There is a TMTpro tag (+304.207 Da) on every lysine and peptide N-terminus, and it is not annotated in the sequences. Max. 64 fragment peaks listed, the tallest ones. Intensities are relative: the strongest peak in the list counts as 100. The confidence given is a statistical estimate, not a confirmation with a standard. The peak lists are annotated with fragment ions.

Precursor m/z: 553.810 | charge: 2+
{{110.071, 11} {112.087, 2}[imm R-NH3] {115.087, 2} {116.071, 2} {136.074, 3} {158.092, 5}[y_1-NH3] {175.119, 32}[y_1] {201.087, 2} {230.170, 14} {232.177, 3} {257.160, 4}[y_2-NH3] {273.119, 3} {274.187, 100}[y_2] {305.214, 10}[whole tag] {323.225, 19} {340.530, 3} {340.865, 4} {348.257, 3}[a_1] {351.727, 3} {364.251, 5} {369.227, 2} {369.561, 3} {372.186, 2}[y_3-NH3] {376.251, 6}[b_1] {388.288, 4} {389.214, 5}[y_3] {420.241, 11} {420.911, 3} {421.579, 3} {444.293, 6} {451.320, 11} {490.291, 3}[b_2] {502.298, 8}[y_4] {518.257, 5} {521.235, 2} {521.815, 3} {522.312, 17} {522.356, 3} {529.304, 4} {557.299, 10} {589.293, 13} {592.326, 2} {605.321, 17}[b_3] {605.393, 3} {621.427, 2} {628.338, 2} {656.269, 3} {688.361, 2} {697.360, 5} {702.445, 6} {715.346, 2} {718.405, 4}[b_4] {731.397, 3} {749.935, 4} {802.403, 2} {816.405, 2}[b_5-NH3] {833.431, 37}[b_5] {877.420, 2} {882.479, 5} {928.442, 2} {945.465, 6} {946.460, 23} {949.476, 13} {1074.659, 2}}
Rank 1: ANDLDVR
Estimated probability: 98%
Modifications: only the fixed ones | Molecular formula: C40[13C]7H80N12[15N]2O16 | Monoisotopic mass: 1105.6052 Da | Explained intensity: 47% | Bonds covered: 6 of 6 | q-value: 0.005 | Species: Mus musculus | Measured neutral mass: 1105.605 Da | Order not fixed by the main ion series: none

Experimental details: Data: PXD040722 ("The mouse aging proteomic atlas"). Source organism: Mus musculus. Sample conditions: strain: C57BL/6J; genotype: wild type; mixed in run: ages 6, 15, 24 and 30 months. Proteins were digested with trypsin. These spectra were measured on Orbitrap Fusion Lumos.